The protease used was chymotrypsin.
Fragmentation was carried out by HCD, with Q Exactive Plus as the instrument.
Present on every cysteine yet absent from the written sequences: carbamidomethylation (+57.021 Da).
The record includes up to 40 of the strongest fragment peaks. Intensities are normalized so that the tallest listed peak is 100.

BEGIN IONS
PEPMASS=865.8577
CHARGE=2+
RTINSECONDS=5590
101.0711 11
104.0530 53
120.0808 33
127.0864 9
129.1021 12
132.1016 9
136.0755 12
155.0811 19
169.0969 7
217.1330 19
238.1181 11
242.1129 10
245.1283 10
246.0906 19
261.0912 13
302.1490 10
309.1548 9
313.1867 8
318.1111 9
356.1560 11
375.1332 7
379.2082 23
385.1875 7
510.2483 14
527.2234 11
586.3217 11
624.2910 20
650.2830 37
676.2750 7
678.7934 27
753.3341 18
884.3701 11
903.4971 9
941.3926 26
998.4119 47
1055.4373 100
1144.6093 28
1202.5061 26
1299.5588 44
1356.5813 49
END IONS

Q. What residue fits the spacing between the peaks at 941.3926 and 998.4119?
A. A difference of 57.0193 is observed; it matches glycine (G), residue mass 57.0215.

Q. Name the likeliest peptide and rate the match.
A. GGMEGPFGGGMENMGRF (99%)

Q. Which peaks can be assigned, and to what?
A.
y10: 1055.4373
imm. M: 104.0530
y13: 1356.5813
y9: 998.4119
y12: 1299.5588
y12 2+: 650.2830
imm. F: 120.0808
y13 2+: 678.7934
y11: 1202.5061
y8: 941.3926
y3: 379.2082
y5: 624.2910
internal PF-CO: 217.1330
b3: 246.0906
internal GP: 155.0811
y6: 753.3341
y4: 510.2483
internal ME: 261.0912
y7: 884.3701
internal GPF: 302.1490
internal PF: 245.1283
internal GME: 318.1111
internal GP-CO: 127.0864
b4: 375.1332
b7: 676.2750

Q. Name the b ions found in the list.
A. b3, b4 and b7.